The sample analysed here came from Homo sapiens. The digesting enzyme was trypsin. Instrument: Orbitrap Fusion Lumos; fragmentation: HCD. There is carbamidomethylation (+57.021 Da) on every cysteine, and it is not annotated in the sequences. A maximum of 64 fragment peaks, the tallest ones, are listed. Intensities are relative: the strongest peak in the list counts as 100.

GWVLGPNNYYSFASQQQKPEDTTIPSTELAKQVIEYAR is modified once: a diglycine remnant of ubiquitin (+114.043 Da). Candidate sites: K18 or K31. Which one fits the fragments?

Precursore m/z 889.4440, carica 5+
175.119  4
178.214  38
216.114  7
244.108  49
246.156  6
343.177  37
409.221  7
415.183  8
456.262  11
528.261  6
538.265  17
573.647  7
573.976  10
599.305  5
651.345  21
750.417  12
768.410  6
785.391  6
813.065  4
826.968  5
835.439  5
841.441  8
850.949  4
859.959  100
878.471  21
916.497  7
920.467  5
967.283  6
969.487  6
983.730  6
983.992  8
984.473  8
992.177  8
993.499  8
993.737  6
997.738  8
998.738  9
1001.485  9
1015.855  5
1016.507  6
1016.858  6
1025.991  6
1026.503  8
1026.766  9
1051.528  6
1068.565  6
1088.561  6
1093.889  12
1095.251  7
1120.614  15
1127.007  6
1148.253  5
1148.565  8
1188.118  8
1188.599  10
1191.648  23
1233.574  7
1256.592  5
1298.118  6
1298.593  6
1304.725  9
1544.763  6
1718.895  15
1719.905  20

The answer is K31, corresponding to GWVLGPNNYYSFASQQQKPEDTTIPSTELAK(gg)QVIEYAR. y14++ at 859.959, y9+ at 1191.648 and y14+ at 1718.895: consistent with K31, not with K18.

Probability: 99%
Fragment matches: 175.119 [y1+], 216.114 [a2+], 244.108 [b2+], 246.156 [y2+], 343.177 [b3+], 409.221 [y3+], 415.183 [internal-PSTE], 456.262 [b4+], 538.265 [y4+], 573.647 [y14+++], 573.976 [y14+++ isotope], 599.305 [internal-PSTELA], 651.345 [y5+], 750.417 [y6+], 850.949 [y14-H2O++], 859.959 [y14++], 878.471 [y7+], 916.497 [y15++], 920.467 [y23+++], 984.473 [b9-NH3+], 992.177 [y25+++], 1001.485 [b9+], 1015.855 [y26+++], 1025.991 [b18-H2O++], 1026.503 [b18-NH3++], 1093.889 [y28+++], 1120.614 [y8+], 1148.253 [y29+++], 1188.118 [y20++], 1191.648 [y9+], 1233.574 [b11-H2O+], 1304.725 [y10+], 1718.895 [y14+], 1719.905 [y14+ isotope]